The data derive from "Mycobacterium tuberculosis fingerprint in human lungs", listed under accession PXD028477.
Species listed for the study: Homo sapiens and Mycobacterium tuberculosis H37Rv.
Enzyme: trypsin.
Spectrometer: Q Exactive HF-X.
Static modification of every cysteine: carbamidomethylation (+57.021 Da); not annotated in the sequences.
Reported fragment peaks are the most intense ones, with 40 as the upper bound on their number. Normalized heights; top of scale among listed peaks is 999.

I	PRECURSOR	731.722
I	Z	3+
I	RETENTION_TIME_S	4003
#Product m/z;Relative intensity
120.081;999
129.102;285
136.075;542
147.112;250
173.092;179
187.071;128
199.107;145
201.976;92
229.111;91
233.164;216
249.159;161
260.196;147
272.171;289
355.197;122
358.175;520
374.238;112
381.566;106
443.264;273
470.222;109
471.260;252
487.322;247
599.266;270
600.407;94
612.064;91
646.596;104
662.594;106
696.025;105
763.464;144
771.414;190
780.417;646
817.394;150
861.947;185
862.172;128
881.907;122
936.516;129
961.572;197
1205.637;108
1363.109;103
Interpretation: [-17.0265]-QVFLYPEKDEPTYILNIK, firm
PTMs: cyclisation to pyroglutamate on the N-terminus; Chemical formula: C105H157N21O30; Calculated monoisotopic mass: 2192.1405 Da; Taxon: Homo sapiens; Neutral mass: 2192.144 Da
Fragment matches: 120.081: imm(F), 129.102: y1-H2O, 136.075: imm(Y), 147.112: y1, 199.107: PT internal, 260.196: y2, 355.197: PEK internal, 358.175: b3, 374.238: y3, 443.264: a4, 470.222: PEKD internal, 471.260: b4, 487.322: y4, 599.266: PEKDE internal, 600.407: y5, 763.464: y6, 771.414: y13-H2O++, 780.417: y13++, 861.947: y14++, 961.572: y8, 1205.637: y10